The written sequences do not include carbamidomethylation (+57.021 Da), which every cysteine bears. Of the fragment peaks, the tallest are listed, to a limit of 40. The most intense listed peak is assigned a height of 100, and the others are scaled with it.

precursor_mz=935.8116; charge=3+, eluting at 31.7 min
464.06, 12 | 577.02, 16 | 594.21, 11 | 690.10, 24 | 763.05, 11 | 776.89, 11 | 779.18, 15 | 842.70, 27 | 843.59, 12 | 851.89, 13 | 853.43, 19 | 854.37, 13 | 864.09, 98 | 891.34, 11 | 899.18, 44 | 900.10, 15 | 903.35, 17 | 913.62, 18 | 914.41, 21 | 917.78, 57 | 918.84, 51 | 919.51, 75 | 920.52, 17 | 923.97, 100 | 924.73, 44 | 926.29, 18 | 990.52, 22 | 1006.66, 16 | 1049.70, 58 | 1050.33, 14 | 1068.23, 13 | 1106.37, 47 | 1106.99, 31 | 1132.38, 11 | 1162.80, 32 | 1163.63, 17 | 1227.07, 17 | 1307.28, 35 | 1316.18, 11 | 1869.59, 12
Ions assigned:
919.51 → y(8)
990.52 → y(9)
914.41 → y(16)^2+
1006.66 → y(18)^2+
1050.33 → y(19)^2+
1106.37 → y(20)^2+
1162.80 → y(21)^2+
1227.07 → y(22)^2+
864.09 → y(23)^3+
594.21 → b(5)
851.89 → b(15)^2+
1316.18 → b(24)^2+
464.06 → b(4)-17
891.34 → b(8)-17
763.05 → b(14)-18^2+
1132.38 → b(21)-18^2+
1307.28 → b(24)-18^2+
920.52 → y(8) isotope
Possible identities:
#1 QSHQIISNASCTTNCLAPVAQVLHR (prob. 0.90)
Modifications: only the fixed ones
Chemical formula: C116H193N39O38S2
Mass error: +11.4 ppm
Backbone bonds with an ion: 11 of 24
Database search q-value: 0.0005
Neutral mass: 2804.413 Da

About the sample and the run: The proteins underwent trypsin digestion. The measurements used LTQ Orbitrap as the mass spectrometer and CID for fragmentation. MS2 resolution: low (0.5 m/z tolerance).